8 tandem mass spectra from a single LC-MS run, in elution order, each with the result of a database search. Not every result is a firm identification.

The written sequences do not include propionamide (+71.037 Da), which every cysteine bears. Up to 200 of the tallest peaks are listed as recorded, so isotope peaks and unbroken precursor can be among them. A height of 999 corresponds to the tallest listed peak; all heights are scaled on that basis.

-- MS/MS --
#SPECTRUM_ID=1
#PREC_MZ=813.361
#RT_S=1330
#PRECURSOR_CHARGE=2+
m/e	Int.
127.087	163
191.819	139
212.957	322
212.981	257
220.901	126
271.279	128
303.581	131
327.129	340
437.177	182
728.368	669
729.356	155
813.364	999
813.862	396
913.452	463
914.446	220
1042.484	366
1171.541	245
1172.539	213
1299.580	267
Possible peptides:
* GPGDGAEEGGAPTGGPGSR (prob. 0.90)
Mods: none
Chemical formula: C64H100N22O28
Intensity explained: 74%
Residues the ladder does not order: G1-D4, G5-A6, G9-A11, P12-R19
Peak annotations:
parent(2+) 813.364
y(8) 728.368
y(11) 913.452
parent(2+) iso1 813.862
y(12) 1042.484
b(4) 327.129
y(15) 1299.580
y(13) 1171.541
y(13) iso1 1172.539
b(6)-18 437.177
a(2) 127.087

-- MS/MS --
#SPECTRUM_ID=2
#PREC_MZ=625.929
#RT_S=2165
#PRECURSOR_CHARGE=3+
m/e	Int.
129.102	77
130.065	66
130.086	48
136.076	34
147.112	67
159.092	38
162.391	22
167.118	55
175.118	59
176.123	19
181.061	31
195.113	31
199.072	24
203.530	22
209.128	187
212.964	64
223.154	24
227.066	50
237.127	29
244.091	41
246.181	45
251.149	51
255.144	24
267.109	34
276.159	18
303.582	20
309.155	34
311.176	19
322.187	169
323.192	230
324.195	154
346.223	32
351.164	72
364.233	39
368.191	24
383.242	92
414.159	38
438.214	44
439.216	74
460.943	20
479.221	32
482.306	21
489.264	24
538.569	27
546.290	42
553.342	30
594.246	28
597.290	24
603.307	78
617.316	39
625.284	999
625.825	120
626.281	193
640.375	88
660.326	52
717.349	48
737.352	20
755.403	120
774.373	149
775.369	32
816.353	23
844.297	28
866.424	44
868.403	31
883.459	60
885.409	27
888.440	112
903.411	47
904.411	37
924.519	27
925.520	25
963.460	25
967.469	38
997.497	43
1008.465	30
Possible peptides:
* EDPSDNWEEGGGGGGGVEK (prob. 0.99)
Mods: none
Chemical formula: C76H110N22O34
Intensity explained: 20%
Residues the ladder does not order: E1-D2, P3-W7, G15-V17
Peak annotations:
y(10) 774.373
y(7) 603.307
y(1)-18 129.102
y(1) 147.112
y(2)-17(2+) 130.065
y(8) 660.326
b(2)-18 227.066
y(1)-17 130.086
y(9) 717.349
y(11) 903.411
y(6) 546.290
internal-EGG 244.091
internal-PSDN 414.159
Imm-W 159.092
y(11) iso1 904.411
b(7) 844.297
y(11)-18 885.409
y(5) 489.264
y(17)(2+) 816.353
y(2) 276.159

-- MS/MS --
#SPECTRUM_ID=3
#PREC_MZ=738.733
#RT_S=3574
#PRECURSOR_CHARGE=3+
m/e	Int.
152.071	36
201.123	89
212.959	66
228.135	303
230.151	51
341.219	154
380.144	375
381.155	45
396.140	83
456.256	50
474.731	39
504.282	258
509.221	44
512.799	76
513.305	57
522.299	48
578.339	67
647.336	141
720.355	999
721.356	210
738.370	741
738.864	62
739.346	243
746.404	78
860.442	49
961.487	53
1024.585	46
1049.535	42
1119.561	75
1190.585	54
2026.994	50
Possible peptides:
* KAGIAHLYGIAGTTNVTGDQVK (prob. 0.90)
Mods: none
Chemical formula: C97H160N28O31
Intensity explained: 21%
Residues the ladder does not order: K1-H6, L7-G9, G12-T13, T17-K22
Peak annotations:
b(10)-17(2+) 504.282
y(6) 647.336
y(7) 746.404
b(10)(2+) 512.799
y(11) 1119.561
b(6) 578.339
b(10)(2+) iso1 513.305
y(12) 1190.585
y(9) 961.487
b(9)(2+) 456.256
y(8) 860.442
b(10) 1024.585

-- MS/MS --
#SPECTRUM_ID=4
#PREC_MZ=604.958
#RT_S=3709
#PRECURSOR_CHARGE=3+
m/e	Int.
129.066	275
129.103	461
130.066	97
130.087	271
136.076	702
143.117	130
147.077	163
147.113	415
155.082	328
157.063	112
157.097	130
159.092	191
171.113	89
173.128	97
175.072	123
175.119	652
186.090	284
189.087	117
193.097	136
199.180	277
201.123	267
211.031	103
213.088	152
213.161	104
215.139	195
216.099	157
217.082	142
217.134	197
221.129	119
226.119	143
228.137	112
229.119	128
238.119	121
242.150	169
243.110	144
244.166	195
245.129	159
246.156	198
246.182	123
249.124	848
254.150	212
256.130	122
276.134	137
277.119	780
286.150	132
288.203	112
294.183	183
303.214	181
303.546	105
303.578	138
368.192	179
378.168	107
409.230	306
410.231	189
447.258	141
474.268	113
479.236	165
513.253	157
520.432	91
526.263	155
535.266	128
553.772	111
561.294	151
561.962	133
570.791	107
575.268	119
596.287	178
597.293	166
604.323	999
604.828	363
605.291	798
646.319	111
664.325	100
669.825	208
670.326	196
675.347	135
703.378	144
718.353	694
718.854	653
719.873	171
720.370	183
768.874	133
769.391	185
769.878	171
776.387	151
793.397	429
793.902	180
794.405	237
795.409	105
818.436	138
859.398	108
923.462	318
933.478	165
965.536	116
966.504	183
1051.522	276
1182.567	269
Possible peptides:
* FETPGVMQFTNEEKR (prob. 0.99)
Mods: none
Chemical formula: C79H121N21O26S
Intensity explained: 31%
Residues the ladder does not order: F1-E2, G5-V6
Peak annotations:
a(2) 249.124
b(2) 277.119
y(12)(2+) 718.353
y(12)(2+) iso1 718.854
y(1) 175.119
y(7) 923.462
y(8) 1051.522
y(9) 1182.567
internal-PGV 254.150
y(11)(2+) 669.825
y(11)(2+) iso1 670.326
y(2) 303.214
y(12)(3+) 479.236
internal-PGVMQ 513.253
y(8)(2+) 526.263
y(6) 776.387
y(4) 561.294
y(5) 675.347
y(13)(2+) 768.874
internal-TPG 256.130
internal-TPG-18 238.119
b(3) 378.168

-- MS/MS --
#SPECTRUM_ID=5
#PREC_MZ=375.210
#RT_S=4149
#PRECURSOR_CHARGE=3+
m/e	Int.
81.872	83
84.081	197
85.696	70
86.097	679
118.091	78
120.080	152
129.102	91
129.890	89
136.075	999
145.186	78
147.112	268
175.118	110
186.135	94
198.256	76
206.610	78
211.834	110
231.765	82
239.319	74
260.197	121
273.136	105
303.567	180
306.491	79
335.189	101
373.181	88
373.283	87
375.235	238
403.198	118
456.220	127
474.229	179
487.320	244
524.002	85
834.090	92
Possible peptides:
* TPFGAYGGLLK (prob. 0.99)
Mods: none
Chemical formula: C54H82N12O14
Intensity explained: 62%
Residues the ladder does not order: T1-G4
Peak annotations:
Imm-Y 136.075
Imm-L/I 86.097
y(1) 147.112
y(5) 487.320
Imm-K-17 84.081
b(5) 474.229
Imm-F 120.080
b(5)-18 456.220
y(2) 260.197
b(4) 403.198
y(1)-18 129.102
y(3) 373.283

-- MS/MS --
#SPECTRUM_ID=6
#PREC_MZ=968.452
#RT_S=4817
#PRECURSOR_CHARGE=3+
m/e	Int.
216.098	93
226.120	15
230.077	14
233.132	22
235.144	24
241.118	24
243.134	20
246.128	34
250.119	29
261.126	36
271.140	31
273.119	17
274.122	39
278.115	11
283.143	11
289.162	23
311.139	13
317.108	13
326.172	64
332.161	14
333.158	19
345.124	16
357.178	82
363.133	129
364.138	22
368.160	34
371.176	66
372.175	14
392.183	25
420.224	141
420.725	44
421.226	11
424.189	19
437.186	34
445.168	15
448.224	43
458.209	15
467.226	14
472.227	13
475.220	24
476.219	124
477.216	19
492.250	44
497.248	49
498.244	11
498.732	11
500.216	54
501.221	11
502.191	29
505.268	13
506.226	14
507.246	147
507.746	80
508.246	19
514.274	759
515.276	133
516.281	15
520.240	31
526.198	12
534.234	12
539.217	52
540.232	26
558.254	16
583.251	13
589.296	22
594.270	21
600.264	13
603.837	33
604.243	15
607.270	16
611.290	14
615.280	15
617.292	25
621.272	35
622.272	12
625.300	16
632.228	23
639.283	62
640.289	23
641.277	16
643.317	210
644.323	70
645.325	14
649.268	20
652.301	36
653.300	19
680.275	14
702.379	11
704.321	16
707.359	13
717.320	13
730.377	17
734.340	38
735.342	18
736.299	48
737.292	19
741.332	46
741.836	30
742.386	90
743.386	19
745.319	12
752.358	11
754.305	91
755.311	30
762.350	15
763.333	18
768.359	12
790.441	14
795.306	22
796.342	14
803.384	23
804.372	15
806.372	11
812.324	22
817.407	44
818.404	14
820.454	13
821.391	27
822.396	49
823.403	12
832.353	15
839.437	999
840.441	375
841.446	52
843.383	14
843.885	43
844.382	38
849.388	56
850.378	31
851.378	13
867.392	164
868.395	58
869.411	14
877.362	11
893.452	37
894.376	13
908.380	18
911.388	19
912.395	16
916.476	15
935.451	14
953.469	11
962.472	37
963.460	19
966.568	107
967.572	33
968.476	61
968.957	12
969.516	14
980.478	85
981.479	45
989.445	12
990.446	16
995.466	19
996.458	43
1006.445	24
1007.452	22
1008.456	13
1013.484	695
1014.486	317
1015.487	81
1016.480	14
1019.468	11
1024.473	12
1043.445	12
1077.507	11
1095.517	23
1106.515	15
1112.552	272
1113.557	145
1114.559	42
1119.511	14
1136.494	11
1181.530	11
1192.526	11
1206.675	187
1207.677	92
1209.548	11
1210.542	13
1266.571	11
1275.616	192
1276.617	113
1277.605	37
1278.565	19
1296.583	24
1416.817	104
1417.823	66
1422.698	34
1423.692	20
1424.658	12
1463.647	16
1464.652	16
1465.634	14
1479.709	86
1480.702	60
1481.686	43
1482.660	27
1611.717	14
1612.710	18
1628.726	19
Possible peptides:
* SQM[Oxidation]IYDIIDNSQGFYVCPVEPQNR (prob. 0.99)
Mods: oxidation on M3
Chemical formula: C126H191N33O42S2
Intensity explained: 73%
Residues the ladder does not order: S1-Q2, D9-N10, P21-Q22, N23-R24
Peak annotations:
y(7) 839.437
y(4) 514.274
y(8) 1013.484
y(7) iso1 840.441
y(8) iso1 1014.486
y(9) 1112.552
y(5) 643.317
y(10) 1275.616
b(7) 867.392
y(8)(2+) 507.246
y(9) iso1 1113.557
y(7)(2+) 420.224
y(4) iso1 515.276
b(3) 363.133
b(4) 476.219
y(10) iso1 1276.617
b(2) 216.098
b(6) 754.305
y(6) 742.386
y(12) 1479.709
b(8) 980.478
y(8) iso2 1015.487
y(8)(2+) iso1 507.746
y(5) iso1 644.323
internal-VCP 371.176
internal-PVE 326.172
b(5) 639.283
y(12) iso1 1480.702
b(7) iso1 868.395
b(7)-18 849.388
internal-CPVE 500.216
y(7) iso2 841.446
internal-M[Oxidation]IYD 539.217
y(4)-17 497.248
b(6)-18 736.299
b(8) iso1 981.479
y(7)(2+) iso1 420.725
a(4) 448.224
y(8)-17 996.458
y(9) iso2 1114.559
internal-VC 274.122
b(8)-18 962.472
internal-M[Oxidation]I 261.126
b(5)-18 621.272
internal-GFY 368.160
y(11) 1422.698
internal-VC-28 246.128
internal-YVC 437.186
b(6) iso1 755.311
internal-IYD 392.183
b(11) 1296.583
y(2) 289.162
b(5) iso1 640.289
b(3) iso1 364.138
internal-M[Oxidation]I-28 233.132
y(11) iso1 1423.692
y(6) iso1 743.386
b(14) 1628.726
y(8)-18 995.466
b(8)-17 963.460
internal-QGF 333.158
internal-M[Oxidation]IY 424.189
b(11)-18 1278.565
y(8)(2+) iso2 508.246
b(14)-17 iso1 1612.710
internal-SQG 273.119
b(3)-18 345.124
b(13)-18 1463.647
b(13)-18 iso1 1464.652
y(5)-18 625.300
y(4) iso2 516.281
b(8)-64 916.476
b(4)-18 458.209
internal-PQ 226.120
internal-DNSQ 445.168
b(14)-17 1611.717
internal-DN 230.077
y(5) iso2 645.325
internal-GFYV 467.226
a(5) 611.290
internal-DNS 317.108
internal-IYDI 505.268
b(10) iso1 1210.542
internal-FY 311.139
b(5)-18 iso1 622.272
b(10) 1209.548
y(7)(2+) iso2 421.226
internal-FY-28 283.143
b(10)-17 1192.526
internal-CPVE iso1 501.221
y(8)-18(2+) 498.244
y(8)-17(2+) 498.732

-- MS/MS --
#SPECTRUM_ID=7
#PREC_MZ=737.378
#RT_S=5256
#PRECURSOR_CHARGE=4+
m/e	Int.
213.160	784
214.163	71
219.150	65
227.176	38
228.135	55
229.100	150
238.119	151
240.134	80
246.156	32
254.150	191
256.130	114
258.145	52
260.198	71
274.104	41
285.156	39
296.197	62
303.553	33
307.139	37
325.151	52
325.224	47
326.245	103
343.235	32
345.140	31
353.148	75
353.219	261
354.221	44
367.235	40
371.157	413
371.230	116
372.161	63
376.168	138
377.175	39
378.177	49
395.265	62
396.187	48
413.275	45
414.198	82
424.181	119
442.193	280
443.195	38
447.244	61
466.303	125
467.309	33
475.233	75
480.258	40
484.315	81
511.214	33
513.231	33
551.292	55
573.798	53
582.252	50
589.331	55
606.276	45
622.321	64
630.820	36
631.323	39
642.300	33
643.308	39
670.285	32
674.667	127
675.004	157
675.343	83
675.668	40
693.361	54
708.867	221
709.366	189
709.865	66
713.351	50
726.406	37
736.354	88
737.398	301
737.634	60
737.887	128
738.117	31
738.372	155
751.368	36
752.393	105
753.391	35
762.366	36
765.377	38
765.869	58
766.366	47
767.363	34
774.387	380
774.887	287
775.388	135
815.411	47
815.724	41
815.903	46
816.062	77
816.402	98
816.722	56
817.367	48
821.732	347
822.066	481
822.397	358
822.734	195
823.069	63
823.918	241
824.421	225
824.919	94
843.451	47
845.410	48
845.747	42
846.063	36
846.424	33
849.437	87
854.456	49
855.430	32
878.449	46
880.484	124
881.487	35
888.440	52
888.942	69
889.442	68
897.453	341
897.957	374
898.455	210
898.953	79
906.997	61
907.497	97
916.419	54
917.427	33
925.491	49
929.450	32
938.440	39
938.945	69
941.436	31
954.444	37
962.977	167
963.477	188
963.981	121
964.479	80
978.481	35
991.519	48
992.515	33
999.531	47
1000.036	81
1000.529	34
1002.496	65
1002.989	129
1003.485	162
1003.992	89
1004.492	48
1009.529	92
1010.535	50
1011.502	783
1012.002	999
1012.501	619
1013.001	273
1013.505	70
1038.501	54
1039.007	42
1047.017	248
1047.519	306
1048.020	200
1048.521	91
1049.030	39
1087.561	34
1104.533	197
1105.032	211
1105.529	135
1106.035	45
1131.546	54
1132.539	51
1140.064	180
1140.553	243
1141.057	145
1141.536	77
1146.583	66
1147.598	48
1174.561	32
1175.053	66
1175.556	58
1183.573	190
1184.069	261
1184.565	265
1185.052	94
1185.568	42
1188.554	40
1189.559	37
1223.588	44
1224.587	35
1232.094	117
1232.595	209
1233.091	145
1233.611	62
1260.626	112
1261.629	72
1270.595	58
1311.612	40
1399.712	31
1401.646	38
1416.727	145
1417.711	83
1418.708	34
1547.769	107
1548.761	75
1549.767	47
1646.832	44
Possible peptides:
* VIISAPSADAPMFVMGVNHEKYNNTLK (prob. 0.99)
Mods: none
Chemical formula: C131H208N34O39S2
Intensity explained: 75%
Residues the ladder does not order: V1-I2, G16-V17, N23-T25, L26-K27
Peak annotations:
y(17)(2+) iso1 1012.002
b(2) 213.160
y(17)(2+) 1011.502
y(17)(2+) iso2 1012.501
y(22)(3+) iso1 822.066
internal-PSAD 371.157
y(13)(2+) 774.387
y(15)(2+) iso1 897.957
y(22)(3+) iso2 822.397
y(22)(3+) 821.732
y(15)(2+) 897.453
y(18)(2+) iso1 1047.519
y(13)(2+) iso1 774.887
internal-PSADA 442.193
y(17)(2+) iso3 1013.001
y(21)(2+) iso2 1184.565
y(21)(2+) iso1 1184.069
y(18)(2+) 1047.017
y(14)(2+) 823.918
y(14)(2+) iso1 824.421
y(12)(2+) 708.867
y(19)(2+) iso1 1105.032
y(15)(2+) iso2 898.455
y(22)(2+) iso1 1232.595
y(18)(2+) iso2 1048.020
y(19)(2+) 1104.533
y(22)(3+) iso3 822.734
y(21)(2+) 1183.573
y(12)(2+) iso1 709.366
y(16)(2+) iso1 963.477
y(20)(2+) 1140.064
y(16)(2+) 962.977
y(17)-17(2+) iso1 1003.485
y(17)(3+) iso1 675.004
internal-SAP-18 238.119
internal-PM 229.100
y(22)(2+) iso2 1233.091
y(12) 1416.727
internal-PMF 376.168
y(13)(2+) iso2 775.388
y(19)(2+) iso2 1105.529
y(17)-17(2+) 1002.989
y(17)(3+) 674.667
b(5)-18 466.303
y(7) 880.484
y(16)(2+) iso2 963.981
y(22)(2+) 1232.094
internal-SAP 256.130
y(10) 1260.626
y(13) 1547.769
y(6) 752.393
b(3) 326.245
b(10)-18 907.497
y(14)(2+) iso2 824.919
y(8) 1009.529
y(18)(2+) iso3 1048.521
y(17)-17(2+) iso2 1003.992
y(17)(3+) iso2 675.343
b(5) 484.315
internal-EK-18 240.134
y(16)(2+) iso3 964.479
y(15)(2+) iso3 898.953
y(13) iso1 1548.761
y(10) iso1 1261.629
y(2) 260.198
b(2) iso1 214.163
y(15)-17(2+) 888.942
y(15)-17(2+) iso1 889.442
y(9) 1146.583
y(21)-17(2+) 1175.053
y(12)(2+) iso2 709.865
y(17)-18(2+) 1002.496
internal-PSAD iso1 372.161
b(4)-18 395.265
y(13)-17(2+) 765.869
y(21)-17(2+) iso1 1175.556
y(5) 589.331
y(20)-17(2+) 1131.546
y(18)-17(2+) 1038.501
y(9)(2+) 573.798
internal-EK 258.145
y(15)-18(2+) 888.440
y(8) iso1 1010.535
b(9) 854.456
b(10) 925.491
y(23)(3+) 845.410
y(8)-18 991.519
y(17)-17(2+) iso3 1004.492
y(14)-17(2+) 815.411
y(13) iso2 1549.767
y(13)-17(2+) iso1 766.366
internal-PMFVM 606.276
y(19)(2+) iso3 1106.035
b(4) 413.275
y(14) 1646.832
y(22)-17(2+) 1223.588
y(23)(3+) iso1 845.747
y(18)-17(2+) iso1 1039.007
internal-SAD 274.104
internal-PMF iso1 377.175
y(10)(2+) iso1 631.323
internal-II 227.176
internal-PSADA iso1 443.195
y(13)-18(2+) 765.377
y(10)(2+) 630.820
y(6) iso1 753.391
y(7) iso1 881.487
b(5)-18 iso1 467.309
y(8)-18 iso1 992.515
y(21)-18(2+) 1174.561
y(3)-18 343.235
b(14) 1399.712
internal-SADA 345.140
Another precursor seems to contribute: IKENIQVFDFELTLEDMK/3 at m/z 738.04, with b(3) 371.230, y(6) 736.354, y(7) 849.437, y(8) 978.481

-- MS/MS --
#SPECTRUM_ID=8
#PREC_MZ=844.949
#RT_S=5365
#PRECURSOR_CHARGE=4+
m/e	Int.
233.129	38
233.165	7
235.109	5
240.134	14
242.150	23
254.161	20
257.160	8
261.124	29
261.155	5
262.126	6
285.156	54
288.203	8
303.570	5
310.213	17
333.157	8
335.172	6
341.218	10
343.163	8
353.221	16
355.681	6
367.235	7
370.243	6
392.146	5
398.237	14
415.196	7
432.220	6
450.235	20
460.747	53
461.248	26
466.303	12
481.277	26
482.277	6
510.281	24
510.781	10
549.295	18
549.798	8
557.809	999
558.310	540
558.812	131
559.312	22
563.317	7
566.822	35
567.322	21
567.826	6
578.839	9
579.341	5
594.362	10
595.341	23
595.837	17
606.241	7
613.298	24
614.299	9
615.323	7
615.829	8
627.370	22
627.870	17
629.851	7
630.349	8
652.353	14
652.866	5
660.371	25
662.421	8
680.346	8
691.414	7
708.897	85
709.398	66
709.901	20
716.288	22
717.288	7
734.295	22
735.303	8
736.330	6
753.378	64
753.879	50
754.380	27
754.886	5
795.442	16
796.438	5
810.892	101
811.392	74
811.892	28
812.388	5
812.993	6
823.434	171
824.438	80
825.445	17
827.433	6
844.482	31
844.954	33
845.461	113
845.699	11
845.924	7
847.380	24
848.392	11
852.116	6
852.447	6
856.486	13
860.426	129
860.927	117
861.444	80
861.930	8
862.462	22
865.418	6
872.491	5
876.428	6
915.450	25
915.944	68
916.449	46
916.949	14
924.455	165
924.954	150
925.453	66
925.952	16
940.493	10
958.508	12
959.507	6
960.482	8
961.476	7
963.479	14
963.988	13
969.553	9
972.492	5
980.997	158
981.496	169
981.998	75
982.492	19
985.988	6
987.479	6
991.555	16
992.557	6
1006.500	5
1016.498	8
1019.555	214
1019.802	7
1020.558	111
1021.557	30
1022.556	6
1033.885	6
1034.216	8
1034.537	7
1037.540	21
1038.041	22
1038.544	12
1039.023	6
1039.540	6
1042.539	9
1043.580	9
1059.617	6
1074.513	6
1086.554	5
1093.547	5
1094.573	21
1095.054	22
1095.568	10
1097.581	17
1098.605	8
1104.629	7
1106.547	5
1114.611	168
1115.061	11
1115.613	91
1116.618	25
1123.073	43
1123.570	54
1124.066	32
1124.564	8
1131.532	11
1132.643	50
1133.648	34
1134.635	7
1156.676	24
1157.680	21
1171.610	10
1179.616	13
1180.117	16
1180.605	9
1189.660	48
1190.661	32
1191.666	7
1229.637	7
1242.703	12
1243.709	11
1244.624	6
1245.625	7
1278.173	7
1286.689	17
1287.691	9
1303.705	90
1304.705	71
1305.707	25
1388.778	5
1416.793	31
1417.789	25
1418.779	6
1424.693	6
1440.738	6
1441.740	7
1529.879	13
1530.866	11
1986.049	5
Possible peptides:
* YPPGPTPLPVLGNLLQVDFEDPRPSFNQLR (prob. 0.70)
* PYPGPTPLPVLGNLLQVDFEDPRPSFNQLR (prob. 0.20)
These differ by one swap of neighbours.
Peak annotations under the best match:
y(9)(2+) 557.809
y(9)(2+) iso1 558.310
b(10) 1019.555
b(8) 823.434
y(16)(2+) iso1 981.496
y(9) 1114.611
y(15)(2+) 924.455
y(16)(2+) 980.997
y(15)(2+) iso1 924.954
y(9)(2+) iso2 558.812
y(14)(2+) 860.426
y(14)(2+) iso1 860.927
b(10) iso1 1020.558
y(13)(2+) 810.892
y(9) iso1 1115.613
b(13) 1303.705
b(8) iso1 824.438
y(16)(2+) iso2 981.998
y(13)(2+) iso1 811.392
b(13) iso1 1304.705
y(15)-17(2+) 915.944
y(15)(2+) iso2 925.453
y(12)(2+) 753.378
internal-LGN 285.156
y(19)(2+) iso1 1123.570
b(11) 1132.643
y(12)(2+) iso1 753.879
b(12) 1189.660
y(15)-17(2+) iso1 916.449
y(19)(2+) 1123.073
a(2) 233.129
b(11) iso1 1133.648
b(12) iso1 1190.661
y(19)(2+) iso2 1124.066
b(14) 1416.793
b(10) iso2 1021.557
b(2) 261.124
y(13)(2+) iso2 811.892
y(12)(2+) iso2 754.380
internal-PVLGN 481.277
b(14) iso1 1417.789
y(15)-18(2+) 915.450
b(13) iso2 1305.707
y(9) iso2 1116.618
b(6) 613.298
internal-LQ 242.150
y(17)(2+) iso1 1038.041
y(9)(2+) iso3 559.312
y(17)(2+) 1037.540
internal-PR 254.161
internal-PPGPT 450.235
y(16)(2+) iso3 982.492
y(9)-17(2+) 549.295
b(8) iso2 825.445
b(13)-17 1286.689
y(9)-17 1097.581
internal-LPV 310.213
y(20)(2+) iso1 1180.117
a(10) 991.555
a(8) 795.442
y(15)(2+) iso3 925.952
y(15)-17(2+) iso2 916.949
internal-LGNL 398.237
y(20)(2+) 1179.616
b(15) 1529.879
y(17)(2+) iso2 1038.544
internal-PVLGNL 594.362
internal-NLL 341.218
b(6) iso1 614.299
b(13)-17 iso1 1287.691
y(10)(2+) iso1 615.829
y(2) 288.203
y(19)(2+) iso3 1124.564
internal-QVD 343.163
y(9)-17(2+) iso1 549.798
y(10) 1229.637
internal-PVLG 367.235
y(10)(2+) 615.323
b(12) iso2 1191.666
b(4) 415.196
internal-PGPTPL 563.317
b(2) iso1 262.126
internal-PVLGN iso1 482.277
b(10) iso3 1022.556
a(10) iso1 992.557
y(22)(3+) 852.116
y(22)(3+) iso1 852.447
y(13)(2+) iso3 812.388
internal-SF 235.109
internal-DFE 392.146
y(12)(2+) iso3 754.886
y(16)-17(2+) 972.492

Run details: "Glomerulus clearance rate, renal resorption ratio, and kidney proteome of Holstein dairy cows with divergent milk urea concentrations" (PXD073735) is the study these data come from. Species: Bos taurus. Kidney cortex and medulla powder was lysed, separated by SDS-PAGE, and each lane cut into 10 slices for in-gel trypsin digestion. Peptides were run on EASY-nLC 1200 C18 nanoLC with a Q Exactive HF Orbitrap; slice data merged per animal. Recorded for this sample: strain: German Holstein; material: kidney cortex and medulla; medium: total mixed ration, 15% crude protein. Proteins were proteolysed with trypsin. Spectrometer: Q Exactive HF.